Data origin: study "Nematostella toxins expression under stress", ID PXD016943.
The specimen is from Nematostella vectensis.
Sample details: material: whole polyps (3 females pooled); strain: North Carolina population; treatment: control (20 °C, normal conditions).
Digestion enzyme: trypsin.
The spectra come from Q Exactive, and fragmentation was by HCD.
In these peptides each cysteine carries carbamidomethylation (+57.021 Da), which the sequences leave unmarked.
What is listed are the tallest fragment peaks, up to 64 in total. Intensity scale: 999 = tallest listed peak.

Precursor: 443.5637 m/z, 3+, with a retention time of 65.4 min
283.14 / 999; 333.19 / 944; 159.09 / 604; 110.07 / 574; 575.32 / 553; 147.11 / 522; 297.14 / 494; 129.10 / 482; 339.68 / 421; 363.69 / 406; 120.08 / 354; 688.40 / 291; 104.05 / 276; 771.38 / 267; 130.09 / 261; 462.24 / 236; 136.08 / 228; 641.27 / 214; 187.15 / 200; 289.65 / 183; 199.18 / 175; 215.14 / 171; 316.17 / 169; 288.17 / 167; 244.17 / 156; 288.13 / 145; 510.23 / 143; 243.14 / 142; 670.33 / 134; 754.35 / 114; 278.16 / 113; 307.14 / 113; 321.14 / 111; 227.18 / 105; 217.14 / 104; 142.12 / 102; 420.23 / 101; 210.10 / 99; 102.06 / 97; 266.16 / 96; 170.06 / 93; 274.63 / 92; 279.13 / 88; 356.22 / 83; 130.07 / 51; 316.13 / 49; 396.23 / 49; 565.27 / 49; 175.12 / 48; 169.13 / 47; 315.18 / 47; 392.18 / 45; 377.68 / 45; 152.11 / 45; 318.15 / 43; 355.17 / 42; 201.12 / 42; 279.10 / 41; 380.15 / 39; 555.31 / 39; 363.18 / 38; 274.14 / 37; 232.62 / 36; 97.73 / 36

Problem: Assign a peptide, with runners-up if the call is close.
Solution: HKDEMLLEWK (prob. 0.99)

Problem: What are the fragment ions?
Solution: imm. E at 102.06 | imm. M at 104.05 | imm. H at 110.07 | y1-H2O at 129.10 | y1-NH3 at 130.09 | y1 at 147.11 | imm. W at 159.09 | int LL-CO at 199.18 | int LE-CO at 215.14 | int LL at 227.18 | int LE at 243.14 | b2 at 266.16 | int EW-CO at 288.13 | y2-H2O at 315.18 | int EW at 316.13 | y2-NH3 at 316.17 | b5++ at 321.14 | y2 at 333.19 | int LLE at 356.22 | b3-H2O at 363.18 | b6++ at 377.68 | y3 at 462.24 | b4 at 510.23 | y4 at 575.32 | b5 at 641.27 | y5 at 688.40 | b6 at 754.35